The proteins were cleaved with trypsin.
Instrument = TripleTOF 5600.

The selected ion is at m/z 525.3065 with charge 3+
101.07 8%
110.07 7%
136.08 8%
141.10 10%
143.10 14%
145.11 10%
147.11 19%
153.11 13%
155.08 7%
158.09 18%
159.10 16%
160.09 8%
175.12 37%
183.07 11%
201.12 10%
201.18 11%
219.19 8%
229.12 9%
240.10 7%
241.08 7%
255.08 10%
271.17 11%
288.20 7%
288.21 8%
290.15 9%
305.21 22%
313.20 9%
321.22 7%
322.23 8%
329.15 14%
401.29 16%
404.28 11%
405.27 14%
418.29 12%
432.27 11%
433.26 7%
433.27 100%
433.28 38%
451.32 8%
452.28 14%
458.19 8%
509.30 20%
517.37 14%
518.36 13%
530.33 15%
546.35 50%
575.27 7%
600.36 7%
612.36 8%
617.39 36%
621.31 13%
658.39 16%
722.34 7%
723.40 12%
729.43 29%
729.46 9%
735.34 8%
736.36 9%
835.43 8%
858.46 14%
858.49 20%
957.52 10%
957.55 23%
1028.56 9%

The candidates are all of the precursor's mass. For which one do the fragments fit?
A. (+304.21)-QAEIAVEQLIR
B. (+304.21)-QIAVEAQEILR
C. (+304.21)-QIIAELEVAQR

Best fit: B

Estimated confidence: 0.99
Identified fragments: y1-NH3 = 158.09, y1 = 175.12, y2-NH3 = 271.17, y2 = 288.20, intact tag = 305.21, int. EAQ = 329.15, y3 = 401.29, a1 = 405.27, b1 = 433.27, a2 = 518.36, y4 = 530.33, b2 = 546.35, b3-NH3 = 600.36, b3 = 617.39, y5 = 658.39, y6 = 729.43, y7 = 858.46, y8 = 957.55, y9 = 1028.56